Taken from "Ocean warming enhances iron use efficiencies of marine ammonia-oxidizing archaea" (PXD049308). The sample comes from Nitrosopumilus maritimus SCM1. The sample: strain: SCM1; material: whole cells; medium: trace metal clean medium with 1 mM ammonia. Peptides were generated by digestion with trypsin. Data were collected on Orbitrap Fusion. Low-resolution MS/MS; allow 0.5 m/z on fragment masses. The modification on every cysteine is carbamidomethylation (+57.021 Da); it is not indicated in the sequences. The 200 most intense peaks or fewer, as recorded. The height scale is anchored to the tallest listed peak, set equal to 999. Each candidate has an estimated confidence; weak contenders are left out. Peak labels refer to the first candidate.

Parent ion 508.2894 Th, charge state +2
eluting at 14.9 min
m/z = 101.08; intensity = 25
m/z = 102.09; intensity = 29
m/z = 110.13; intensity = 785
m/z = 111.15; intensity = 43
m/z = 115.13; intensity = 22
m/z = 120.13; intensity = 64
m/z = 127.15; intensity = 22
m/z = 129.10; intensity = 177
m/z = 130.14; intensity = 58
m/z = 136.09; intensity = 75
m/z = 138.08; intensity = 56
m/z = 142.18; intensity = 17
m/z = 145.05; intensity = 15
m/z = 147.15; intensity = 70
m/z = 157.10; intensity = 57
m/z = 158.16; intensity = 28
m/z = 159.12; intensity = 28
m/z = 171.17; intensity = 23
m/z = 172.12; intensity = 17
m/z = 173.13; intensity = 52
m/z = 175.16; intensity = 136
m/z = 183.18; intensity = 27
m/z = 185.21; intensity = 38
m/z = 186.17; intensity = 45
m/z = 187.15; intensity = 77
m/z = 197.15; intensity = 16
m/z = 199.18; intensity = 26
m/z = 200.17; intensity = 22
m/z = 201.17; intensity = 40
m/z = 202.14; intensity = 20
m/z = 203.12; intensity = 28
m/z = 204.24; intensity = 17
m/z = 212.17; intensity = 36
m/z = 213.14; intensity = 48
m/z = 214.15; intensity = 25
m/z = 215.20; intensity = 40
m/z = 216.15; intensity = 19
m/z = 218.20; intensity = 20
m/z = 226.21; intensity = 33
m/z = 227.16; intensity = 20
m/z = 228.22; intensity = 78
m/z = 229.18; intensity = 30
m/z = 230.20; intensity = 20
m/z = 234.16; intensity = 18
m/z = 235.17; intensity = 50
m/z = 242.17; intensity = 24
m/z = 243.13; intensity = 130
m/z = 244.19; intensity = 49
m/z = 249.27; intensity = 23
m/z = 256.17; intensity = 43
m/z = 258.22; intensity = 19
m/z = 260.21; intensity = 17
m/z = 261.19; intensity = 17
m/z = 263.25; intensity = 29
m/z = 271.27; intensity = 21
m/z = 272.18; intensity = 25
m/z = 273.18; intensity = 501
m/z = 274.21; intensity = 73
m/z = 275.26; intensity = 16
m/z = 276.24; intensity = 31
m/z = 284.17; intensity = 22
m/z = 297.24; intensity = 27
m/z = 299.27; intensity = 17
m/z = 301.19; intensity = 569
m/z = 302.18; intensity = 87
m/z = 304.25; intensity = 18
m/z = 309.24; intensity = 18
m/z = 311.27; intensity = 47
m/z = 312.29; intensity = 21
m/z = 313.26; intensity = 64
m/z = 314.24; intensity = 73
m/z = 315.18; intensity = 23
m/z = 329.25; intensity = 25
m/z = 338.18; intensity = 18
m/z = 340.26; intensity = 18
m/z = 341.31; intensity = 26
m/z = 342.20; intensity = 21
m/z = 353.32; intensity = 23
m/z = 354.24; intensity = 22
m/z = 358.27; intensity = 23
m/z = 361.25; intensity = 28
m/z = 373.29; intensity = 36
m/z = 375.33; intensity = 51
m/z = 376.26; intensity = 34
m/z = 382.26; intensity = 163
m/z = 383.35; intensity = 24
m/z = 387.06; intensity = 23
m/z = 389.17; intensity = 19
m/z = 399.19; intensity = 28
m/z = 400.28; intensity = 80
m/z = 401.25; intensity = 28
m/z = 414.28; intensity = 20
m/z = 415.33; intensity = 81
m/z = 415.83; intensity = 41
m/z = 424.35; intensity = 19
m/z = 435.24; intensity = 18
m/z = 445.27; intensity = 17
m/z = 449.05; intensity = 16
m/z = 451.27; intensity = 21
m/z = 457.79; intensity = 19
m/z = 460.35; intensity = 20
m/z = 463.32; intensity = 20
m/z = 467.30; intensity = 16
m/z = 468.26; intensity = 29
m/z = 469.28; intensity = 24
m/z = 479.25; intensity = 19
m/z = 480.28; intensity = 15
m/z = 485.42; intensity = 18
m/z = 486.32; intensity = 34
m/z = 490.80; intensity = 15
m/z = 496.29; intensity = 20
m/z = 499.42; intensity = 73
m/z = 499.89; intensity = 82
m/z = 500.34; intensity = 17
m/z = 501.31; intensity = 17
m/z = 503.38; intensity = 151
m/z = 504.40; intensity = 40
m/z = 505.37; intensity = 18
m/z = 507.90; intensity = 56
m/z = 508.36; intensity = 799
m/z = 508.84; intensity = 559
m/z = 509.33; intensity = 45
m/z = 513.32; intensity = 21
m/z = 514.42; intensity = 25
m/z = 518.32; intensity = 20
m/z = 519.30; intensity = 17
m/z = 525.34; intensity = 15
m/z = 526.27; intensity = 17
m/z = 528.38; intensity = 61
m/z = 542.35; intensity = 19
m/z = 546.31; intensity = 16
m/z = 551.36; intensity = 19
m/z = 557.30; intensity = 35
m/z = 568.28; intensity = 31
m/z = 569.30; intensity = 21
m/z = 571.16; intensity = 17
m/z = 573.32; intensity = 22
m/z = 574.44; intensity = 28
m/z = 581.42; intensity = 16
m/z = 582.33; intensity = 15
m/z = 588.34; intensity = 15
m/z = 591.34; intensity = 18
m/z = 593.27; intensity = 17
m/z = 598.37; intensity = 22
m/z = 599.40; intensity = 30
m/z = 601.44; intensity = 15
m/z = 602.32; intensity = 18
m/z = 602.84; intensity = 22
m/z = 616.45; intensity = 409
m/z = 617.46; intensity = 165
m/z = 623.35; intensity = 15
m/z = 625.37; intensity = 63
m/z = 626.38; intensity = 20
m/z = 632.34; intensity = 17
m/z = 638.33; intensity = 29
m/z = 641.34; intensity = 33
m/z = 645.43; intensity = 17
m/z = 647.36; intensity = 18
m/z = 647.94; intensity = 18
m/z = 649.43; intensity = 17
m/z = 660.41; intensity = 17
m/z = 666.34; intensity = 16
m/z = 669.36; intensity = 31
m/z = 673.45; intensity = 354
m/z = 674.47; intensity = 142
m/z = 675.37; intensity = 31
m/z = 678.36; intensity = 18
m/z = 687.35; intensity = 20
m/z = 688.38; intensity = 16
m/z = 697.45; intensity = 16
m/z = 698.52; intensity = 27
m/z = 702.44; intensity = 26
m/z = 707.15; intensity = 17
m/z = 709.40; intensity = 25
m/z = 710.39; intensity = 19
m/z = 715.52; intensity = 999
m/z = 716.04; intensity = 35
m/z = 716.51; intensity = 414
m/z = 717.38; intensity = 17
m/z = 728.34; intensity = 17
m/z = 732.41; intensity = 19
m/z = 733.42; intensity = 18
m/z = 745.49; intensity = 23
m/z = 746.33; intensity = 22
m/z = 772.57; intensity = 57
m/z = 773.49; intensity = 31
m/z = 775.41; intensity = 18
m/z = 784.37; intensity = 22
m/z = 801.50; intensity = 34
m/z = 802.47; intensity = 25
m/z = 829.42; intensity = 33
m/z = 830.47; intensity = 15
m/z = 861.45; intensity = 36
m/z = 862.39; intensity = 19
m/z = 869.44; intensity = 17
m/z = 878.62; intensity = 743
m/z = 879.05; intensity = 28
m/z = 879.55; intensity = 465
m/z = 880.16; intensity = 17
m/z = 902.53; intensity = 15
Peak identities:
* 136.09 = immonium Y
* 175.16 = y1+
* 243.13 = y4-H2O++
* 271.27 = y2-NH3+
* 273.18 = a2+
* 301.19 = b2+
* 375.33 = y3+
* 382.26 = b3-H2O+
* 383.35 = b3-H2O+ iso1
* 400.28 = b3+
* 401.25 = b3+ iso1
* 503.38 = y4+
* 504.40 = y4+ iso1
* 513.32 = b4+
* 616.45 = y5+
* 617.46 = y5+ iso1
* 641.34 = b5+
* 715.52 = y6+
* 878.62 = y7+
Proposed peptide: HYVLQSLR [secure]
Mods: none
Formula: C46H74N14O12
Monoisotopic mass: 1014.5611 Da
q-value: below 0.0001
Order taken from the database: S6-L7